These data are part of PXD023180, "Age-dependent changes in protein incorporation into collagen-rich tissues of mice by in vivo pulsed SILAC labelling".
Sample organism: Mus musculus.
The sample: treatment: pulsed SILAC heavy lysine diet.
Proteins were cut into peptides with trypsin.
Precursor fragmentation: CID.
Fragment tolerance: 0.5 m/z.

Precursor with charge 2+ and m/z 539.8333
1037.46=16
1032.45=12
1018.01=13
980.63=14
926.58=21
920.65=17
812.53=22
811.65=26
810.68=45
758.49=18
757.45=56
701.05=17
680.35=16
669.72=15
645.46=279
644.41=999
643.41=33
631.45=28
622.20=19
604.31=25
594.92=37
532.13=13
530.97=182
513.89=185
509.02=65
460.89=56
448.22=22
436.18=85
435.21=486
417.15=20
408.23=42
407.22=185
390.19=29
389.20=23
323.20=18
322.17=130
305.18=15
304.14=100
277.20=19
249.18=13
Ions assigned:
ion	m/z
y4	448.22
y6	644.41
y7	757.45
y8^2	460.89
b3	322.17
b4	435.21
b6	631.45
b9	926.58
b3-18	304.14
b4-18	417.15
a4	407.22
prec-18^2	530.97
b4+i	436.18
y6+i	645.46
y7+i	758.49
Peptide candidates:
* GTYIPVPVVK[Label:13C(6)] (99%)
Modifications: a heavy SILAC label on K10; Chemical formula: C46[13C]6H85N11O13; Protein's organism: Mus musculus; Residues whose order the peaks leave open: G1-T2, P5-V6, P7-V9